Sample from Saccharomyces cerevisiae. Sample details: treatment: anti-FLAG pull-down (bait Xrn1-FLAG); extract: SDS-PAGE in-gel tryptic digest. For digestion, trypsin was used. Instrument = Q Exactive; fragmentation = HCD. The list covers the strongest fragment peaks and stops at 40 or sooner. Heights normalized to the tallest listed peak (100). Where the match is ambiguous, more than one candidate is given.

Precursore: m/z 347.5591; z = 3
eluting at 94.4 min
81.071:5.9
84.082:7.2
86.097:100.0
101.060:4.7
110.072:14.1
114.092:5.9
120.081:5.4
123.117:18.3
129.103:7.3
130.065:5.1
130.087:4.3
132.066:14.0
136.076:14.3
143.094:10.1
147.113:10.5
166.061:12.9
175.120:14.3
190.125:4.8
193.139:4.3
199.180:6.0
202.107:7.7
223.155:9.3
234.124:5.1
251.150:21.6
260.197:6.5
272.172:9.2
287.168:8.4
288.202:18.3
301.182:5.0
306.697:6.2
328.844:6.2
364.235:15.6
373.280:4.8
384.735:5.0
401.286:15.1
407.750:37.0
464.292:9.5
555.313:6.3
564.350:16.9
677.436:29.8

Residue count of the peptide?
The peptide has 8 residues.

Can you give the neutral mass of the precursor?
Using (m/z − 1.00728) × 3, the mass is 1039.655 Da.

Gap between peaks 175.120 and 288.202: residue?
The interval measures 113.082 and matches leucine or isoleucine (L/I), residue mass 113.084.

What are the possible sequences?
{"LIHLYLLR": "99%"}

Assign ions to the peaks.
175.12: y1
288.20: y2
401.29: y3
564.35: y4
677.44: y5
407.75: y6++
464.29: y7++
364.24: b3
199.18: a2
223.16: int. IH-CO
251.15: int. IH
86.10: Imm-L/I
110.07: Imm-H
136.08: Imm-Y

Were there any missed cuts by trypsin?
Zero.

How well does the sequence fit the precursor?
With a calculated m/z of 347.5587, the error comes to +1.2 ppm.

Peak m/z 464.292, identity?
Peak m/z 464.292 -> y7++: the last 7 residues (IHLYLLR), charge 2+.